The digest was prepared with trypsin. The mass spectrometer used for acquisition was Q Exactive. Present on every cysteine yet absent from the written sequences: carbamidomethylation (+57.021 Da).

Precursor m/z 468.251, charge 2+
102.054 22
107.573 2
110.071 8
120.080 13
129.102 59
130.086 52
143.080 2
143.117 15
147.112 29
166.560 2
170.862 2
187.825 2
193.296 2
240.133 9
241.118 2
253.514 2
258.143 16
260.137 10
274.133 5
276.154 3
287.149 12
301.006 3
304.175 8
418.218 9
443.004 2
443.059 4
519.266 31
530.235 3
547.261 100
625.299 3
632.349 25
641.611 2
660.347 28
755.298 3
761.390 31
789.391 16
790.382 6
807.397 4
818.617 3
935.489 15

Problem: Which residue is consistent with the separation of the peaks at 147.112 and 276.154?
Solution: gap=129.042; residue=glutamate (E); residue mass=129.043

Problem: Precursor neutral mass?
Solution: 934.487 Da, the result of (m/z minus 1.00728) times 2.

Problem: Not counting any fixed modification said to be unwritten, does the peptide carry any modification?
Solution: No, none to report.

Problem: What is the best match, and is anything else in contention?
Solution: FRNEIEK, probability 0.99

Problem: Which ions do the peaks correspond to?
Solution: y1 147.112 | y2 276.154 | b2 304.175 | b3 418.218 | b4 547.261 | b4++ 274.133 | b5 660.347 | b6 789.391 | y1-H2O 129.102 | y1-NH3 130.086 | y2-H2O 258.143 | b2-NH3 287.149 | b4-NH3 530.235 | a4 519.266 | a5 632.349 | a6 761.390 | parent 935.489 | imm(E) 102.054 | imm(F) 120.080